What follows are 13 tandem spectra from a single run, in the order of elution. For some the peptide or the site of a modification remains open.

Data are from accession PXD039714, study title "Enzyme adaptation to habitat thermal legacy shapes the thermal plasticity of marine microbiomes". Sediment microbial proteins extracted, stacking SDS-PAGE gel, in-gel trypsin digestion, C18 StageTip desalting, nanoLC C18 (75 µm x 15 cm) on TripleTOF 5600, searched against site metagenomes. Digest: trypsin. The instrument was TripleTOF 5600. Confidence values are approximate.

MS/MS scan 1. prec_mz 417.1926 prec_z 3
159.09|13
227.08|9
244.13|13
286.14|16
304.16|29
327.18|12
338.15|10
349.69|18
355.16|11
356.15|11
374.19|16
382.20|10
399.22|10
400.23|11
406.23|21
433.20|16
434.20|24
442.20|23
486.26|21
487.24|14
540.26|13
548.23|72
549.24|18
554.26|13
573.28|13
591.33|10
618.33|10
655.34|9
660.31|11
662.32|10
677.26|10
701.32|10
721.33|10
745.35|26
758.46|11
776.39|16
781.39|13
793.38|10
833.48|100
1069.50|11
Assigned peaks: 304.16 (y2); 433.20 (y3); 548.23 (y4); 677.26 (y5); 244.13 (b2); 486.26 (b4); 573.28 (b5); 286.14 (y2-H2O); 355.16 (b3-H2O); 356.15 (b3-NH3)
Top candidate: DKEISEDEER (0.90)

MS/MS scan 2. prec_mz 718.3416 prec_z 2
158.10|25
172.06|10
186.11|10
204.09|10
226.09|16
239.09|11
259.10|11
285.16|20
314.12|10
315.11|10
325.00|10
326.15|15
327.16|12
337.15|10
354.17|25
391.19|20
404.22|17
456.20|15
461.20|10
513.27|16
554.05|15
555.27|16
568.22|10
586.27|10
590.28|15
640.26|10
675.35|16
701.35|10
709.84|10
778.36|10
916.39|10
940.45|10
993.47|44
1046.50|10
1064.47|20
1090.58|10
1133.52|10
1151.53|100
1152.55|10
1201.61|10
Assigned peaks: 391.19 (y3); 590.28 (y5); 778.36 (y7); 993.47 (y9); 1064.47 (y10); 1151.53 (y11); 285.16 (b3); 1046.50 (y10-H2O); 1133.52 (y11-H2O); 709.84 (p-NH3^2)
Top candidate: NAVSASQSTQASER (0.45)

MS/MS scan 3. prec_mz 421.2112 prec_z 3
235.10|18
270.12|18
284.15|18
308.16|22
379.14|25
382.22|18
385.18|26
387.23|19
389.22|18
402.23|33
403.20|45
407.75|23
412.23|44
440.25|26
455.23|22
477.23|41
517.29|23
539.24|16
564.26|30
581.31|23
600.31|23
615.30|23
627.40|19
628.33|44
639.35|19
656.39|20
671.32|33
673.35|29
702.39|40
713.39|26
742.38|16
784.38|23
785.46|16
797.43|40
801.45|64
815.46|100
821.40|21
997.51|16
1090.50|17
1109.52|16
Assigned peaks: none made
Top candidate: unidentified

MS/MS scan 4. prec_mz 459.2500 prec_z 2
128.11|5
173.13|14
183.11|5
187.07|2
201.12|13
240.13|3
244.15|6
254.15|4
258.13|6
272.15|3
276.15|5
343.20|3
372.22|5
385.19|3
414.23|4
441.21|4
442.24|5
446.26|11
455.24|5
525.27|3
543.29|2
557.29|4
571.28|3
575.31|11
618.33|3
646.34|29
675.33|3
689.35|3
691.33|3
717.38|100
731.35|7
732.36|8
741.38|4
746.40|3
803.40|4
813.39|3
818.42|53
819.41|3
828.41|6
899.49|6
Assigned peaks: 276.15 (y2); 446.26 (y4); 575.31 (y5); 646.34 (y6); 717.38 (y7); 818.42 (y8); 201.12 (b2); 343.20 (b4); 557.29 (y5-H2O); 183.11 (b2-H2O); 254.15 (b3-H2O); 173.13 (a2); 187.07 (int(EG))
Top candidate: VTAAEGLEK (0.98)

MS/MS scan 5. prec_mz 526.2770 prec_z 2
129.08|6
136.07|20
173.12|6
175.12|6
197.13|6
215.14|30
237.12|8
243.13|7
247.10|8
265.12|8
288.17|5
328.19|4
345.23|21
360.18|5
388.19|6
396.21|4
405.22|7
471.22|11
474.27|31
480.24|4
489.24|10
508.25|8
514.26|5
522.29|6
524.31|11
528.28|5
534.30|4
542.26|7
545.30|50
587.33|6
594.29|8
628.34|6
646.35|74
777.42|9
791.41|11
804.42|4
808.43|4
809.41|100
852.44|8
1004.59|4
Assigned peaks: 175.12 (y1); 345.23 (y3); 474.27 (y4); 545.30 (y5); 646.35 (y6); 809.41 (y7); 243.13 (b2); 328.19 (y3-NH3); 528.28 (y5-NH3); 628.34 (y6-H2O); 791.41 (y7-H2O); 396.21 (y7-H2O^2); 388.19 (b3-H2O); 489.24 (b4-H2O); 215.14 (a2); 136.07 (Imm-Y)
Top candidate: EIYTAEGLR (0.95)

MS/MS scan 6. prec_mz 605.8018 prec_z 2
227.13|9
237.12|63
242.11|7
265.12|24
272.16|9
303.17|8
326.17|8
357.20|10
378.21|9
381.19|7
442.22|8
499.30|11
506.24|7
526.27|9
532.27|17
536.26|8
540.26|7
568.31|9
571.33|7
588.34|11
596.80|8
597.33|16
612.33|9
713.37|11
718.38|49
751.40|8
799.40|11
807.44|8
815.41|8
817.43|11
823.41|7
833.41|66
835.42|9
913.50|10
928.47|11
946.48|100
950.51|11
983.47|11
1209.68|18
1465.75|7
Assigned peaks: 532.27 (y4); 718.38 (y6); 833.41 (y7); 946.48 (y8); 265.12 (b2); 835.42 (b7); 928.47 (y8-H2O); 817.43 (b7-H2O); 237.12 (a2); 807.44 (a7); 596.80 (p-H2O^2)
Top candidate: TYLDSVRVEE (0.90)

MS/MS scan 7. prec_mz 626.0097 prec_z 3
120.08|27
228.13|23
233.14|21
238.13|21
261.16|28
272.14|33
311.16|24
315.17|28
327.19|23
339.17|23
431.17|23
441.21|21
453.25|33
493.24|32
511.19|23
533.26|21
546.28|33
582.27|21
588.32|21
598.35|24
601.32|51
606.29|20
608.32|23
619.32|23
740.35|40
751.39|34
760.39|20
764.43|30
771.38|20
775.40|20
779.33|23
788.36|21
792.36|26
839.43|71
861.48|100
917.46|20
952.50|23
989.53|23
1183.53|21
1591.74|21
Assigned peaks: 588.32 (y5); 775.40 (b7); 989.53 (b9); 272.14 (y2-NH3)
Top candidate: IGRTPSYITWLKGNNR (0.60)

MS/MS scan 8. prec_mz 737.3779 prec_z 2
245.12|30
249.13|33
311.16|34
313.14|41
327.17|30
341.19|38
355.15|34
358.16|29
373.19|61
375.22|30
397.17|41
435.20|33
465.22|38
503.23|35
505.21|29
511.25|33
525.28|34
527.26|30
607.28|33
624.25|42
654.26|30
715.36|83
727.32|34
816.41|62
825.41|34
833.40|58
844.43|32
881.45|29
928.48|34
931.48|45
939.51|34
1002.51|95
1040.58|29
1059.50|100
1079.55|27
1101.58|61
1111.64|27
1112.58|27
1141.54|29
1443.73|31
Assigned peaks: 715.36 (y6); 816.41 (y7); 1002.51 (y8); 1101.58 (y9); 373.19 (b3)
Top candidate: MIQVWTPNETVR (0.85)

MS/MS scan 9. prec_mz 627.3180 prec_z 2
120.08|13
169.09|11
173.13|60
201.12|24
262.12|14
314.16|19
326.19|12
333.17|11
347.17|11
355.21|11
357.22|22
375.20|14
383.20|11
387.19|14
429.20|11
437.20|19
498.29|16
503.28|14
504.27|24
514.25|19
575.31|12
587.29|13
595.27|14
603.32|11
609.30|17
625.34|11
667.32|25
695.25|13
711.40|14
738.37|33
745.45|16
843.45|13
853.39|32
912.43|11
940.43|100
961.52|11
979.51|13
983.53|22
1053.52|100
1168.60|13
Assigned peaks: 504.27 (y4); 667.32 (y5); 738.37 (y6); 853.39 (y7); 940.43 (y8); 1053.52 (y9); 357.22 (y3-H2O); 173.13 (a2); 387.19 (int(LSDA))
Top candidate: SLLSDAYEEVK (0.90)

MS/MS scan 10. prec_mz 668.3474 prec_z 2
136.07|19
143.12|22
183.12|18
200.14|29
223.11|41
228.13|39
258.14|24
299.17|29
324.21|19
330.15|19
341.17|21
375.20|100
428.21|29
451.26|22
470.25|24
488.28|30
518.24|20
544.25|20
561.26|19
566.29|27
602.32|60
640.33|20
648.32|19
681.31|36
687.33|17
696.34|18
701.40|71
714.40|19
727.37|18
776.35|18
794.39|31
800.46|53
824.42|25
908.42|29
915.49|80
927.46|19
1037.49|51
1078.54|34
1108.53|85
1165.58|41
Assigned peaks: 375.20 (y3); 488.28 (y4); 602.32 (y5); 701.40 (y6); 800.46 (y7); 915.49 (y8); 1078.54 (y9); 1165.58 (y10); 258.14 (b3); 143.12 (a2); 428.21 (int(DVVN))
Top candidate: GLSYDVVNLPMK (0.90)

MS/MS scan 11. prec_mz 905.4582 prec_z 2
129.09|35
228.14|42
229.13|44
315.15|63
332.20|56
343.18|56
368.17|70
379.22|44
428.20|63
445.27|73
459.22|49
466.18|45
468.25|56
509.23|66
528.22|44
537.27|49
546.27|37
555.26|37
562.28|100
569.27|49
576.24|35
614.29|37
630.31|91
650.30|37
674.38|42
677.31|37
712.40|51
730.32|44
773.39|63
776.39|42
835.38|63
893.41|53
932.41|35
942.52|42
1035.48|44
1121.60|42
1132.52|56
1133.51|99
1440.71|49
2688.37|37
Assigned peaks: 332.20 (y3); 445.27 (y4); 674.38 (y6); 1121.60 (y10); 1440.71 (y13)
Top candidate: AALNSMTNSFVTQLGQK (0.80)

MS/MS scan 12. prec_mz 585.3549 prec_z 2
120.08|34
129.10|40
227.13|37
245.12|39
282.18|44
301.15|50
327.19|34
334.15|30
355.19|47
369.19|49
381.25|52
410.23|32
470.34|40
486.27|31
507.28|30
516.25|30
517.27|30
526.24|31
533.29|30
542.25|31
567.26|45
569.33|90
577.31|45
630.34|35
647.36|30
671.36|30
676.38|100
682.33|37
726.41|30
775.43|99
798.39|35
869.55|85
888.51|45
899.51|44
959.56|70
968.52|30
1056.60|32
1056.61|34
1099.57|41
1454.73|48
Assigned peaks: 577.31 (y5); 676.38 (y6); 775.43 (y7); 888.51 (y8); 959.56 (y9); 1056.61 (y10); 282.18 (b3); 381.25 (int(PALV)); 120.08 (Imm-F)
Top candidate: IPALVVSPFAR (0.45); IPAIVVSPFAR (0.45)

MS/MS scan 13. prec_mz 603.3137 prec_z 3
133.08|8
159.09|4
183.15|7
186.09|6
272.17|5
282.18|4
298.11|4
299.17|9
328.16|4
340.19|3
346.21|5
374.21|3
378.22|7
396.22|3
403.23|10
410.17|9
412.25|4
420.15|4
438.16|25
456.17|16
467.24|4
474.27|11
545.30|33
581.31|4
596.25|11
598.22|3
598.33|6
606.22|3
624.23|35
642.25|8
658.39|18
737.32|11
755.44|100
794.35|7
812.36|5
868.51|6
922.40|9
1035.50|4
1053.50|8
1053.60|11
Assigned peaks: none made
Top candidate: unassigned